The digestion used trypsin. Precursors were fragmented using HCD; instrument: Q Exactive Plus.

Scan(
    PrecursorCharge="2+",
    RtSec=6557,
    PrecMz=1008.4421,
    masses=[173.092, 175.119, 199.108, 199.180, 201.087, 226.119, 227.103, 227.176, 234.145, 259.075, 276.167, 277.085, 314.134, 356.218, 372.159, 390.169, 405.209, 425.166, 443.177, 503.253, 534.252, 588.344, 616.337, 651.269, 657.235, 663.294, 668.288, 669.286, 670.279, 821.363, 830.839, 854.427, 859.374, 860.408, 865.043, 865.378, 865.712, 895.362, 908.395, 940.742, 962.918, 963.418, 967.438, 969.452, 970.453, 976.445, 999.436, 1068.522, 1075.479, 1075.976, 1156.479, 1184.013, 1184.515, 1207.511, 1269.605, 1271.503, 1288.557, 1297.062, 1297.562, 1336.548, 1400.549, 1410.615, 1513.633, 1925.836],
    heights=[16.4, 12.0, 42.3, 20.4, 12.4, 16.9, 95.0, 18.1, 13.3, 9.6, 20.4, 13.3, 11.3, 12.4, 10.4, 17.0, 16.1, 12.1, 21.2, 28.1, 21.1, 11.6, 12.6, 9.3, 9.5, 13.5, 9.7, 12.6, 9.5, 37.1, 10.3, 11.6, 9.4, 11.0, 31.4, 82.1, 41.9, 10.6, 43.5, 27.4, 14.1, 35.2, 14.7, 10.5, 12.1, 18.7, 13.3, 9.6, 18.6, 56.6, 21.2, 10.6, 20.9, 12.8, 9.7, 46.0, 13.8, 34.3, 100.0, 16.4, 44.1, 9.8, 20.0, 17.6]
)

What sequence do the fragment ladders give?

The neutral mass of the precursor (m/z 1008.4421, 2+) is 2014.870 Da.

y fragments, read from the C-terminus, starting with one water and one proton (19.018):
y1 175.119: +156.101 = R
y2 276.167: +101.048 = T
y3 405.209: +129.042 = E
y4 534.252: +129.043 = E
y5 663.294: +129.042 = E
y7 821.363: +158.069 = possibly A + S, or G + T
y8 908.395: +87.032 = S
y10 1156.479: +248.084 = possibly M(+15.99) + T
y11 1271.503: +115.024 = D
y12 1400.549: +129.046 = E
y13 1513.633: +113.084 = L/I
The gap from the last y ion to the whole peptide (MH+) is 502.24, which corresponds to a gap of unknown composition

b ions read from the N-terminal end; the starting point is a proton (1.007):
b2 227.176: +226.169 = tentatively L/I + L/I
b3 356.218: +129.042 = E
b4 503.253: +147.035 = M(+15.99)
b5 616.337: +113.084 = L/I
b7 860.408: +244.071 = possibly D + E, or M(+15.99) + P

What the steps support is [226.169 Da]EM(ox)LED[248.084 Da]S[158.069 Da]EEETR; they leave the rest open. Mass does not tell L from I, so L stands for either.

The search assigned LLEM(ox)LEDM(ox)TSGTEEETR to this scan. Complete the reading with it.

226.169: LL, 226.168 by calculation
248.084: M(ox)T, 248.083 by calculation
158.069: GT, 158.069 by calculation
Its calculated mass is 2014.871 Da, and the precursor gives 2014.870.

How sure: very strong, 99%
What each peak is: 175.119: y1 | 199.180: a2 | 227.176: b2 | 276.167: y2 | 356.218: b3 | 372.159: internal LEM(ox)-H2O | 390.169: internal LEM(ox) | 405.209: y3 | 503.253: b4 | 534.252: y4 | 588.344: a5 | 616.337: b5 | 663.294: y5 | 821.363: y7 | 830.839: y14++ | 860.408: b7 | 895.362: y15++ | 908.395: y8 | 976.445: parent-CH4SO++ | 999.436: parent-H2O++ | 1156.479: y10 | 1207.511: y11-CH4SO | 1271.503: y11 | 1336.548: y12-CH4SO | 1400.549: y12 | 1513.633: y13